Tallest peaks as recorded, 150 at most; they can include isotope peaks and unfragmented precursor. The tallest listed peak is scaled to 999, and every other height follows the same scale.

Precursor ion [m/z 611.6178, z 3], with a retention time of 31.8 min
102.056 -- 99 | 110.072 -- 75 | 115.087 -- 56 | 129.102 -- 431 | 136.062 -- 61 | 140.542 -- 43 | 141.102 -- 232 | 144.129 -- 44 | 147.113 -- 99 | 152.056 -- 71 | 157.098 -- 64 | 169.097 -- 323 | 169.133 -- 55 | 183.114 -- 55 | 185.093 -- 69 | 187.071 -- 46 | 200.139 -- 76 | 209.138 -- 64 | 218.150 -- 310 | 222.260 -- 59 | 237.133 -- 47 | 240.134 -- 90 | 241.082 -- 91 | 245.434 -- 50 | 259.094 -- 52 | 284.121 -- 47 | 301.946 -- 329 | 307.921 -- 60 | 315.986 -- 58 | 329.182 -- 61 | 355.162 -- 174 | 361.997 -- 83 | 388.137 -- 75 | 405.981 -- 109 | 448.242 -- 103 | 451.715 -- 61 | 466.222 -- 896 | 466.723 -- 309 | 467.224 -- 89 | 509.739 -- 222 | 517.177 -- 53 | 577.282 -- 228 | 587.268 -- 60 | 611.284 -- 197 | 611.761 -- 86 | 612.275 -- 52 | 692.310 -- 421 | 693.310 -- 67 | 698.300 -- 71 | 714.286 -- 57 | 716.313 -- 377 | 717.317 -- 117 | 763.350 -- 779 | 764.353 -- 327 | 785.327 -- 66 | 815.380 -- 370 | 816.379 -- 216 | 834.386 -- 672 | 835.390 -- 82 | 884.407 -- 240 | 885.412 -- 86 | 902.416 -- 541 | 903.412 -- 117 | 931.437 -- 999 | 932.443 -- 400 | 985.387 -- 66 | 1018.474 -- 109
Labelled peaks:
102.056 → imm. E
129.102 → y1-H2O
141.102 → internal PA-CO
147.113 → y1
157.098 → internal SP-CO
169.097 → internal PA
183.114 → b2-NH3
185.093 → internal SP
187.071 → internal AD
200.139 → b2
218.150 → y2
240.134 → internal PAA
241.082 → internal EE-H2O
259.094 → internal EE
329.182 → b3
355.162 → internal PAAD
388.137 → internal EEE
448.242 → y4
451.715 → b8 2+
466.222 → y9 2+
466.723 → y9 2+ 13C
467.224 → y9 2+ 13C2
509.739 → y10 2+
517.177 → internal EEEE
577.282 → y5
587.268 → b5
692.310 → y6
693.310 → y6 13C
698.300 → b6-H2O
716.313 → b6
717.317 → b6 13C
763.350 → y7
764.353 → y7 13C
815.380 → b7
816.379 → b7 13C
834.386 → y8
835.390 → y8 13C
884.407 → b8-H2O
885.412 → b8-H2O 13C
902.416 → b8
903.412 → b8 13C
931.437 → y9
932.443 → y9 13C
1018.474 → y10
Top hit: AKEEEEVSPAADETEAK
Reliability: 0.99
Matched intensity: 85%
Bond coverage: 13 of 16
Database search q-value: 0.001
Precursor neutral mass: 1831.832 Da

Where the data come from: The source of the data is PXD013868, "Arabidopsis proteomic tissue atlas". Organism of origin: Arabidopsis thaliana. Sample details: strain: Columbia-0; genotype: wild type. The digest was prepared with trypsin. For these measurements the instrument was Q Exactive HF and fragmentation was done by HCD.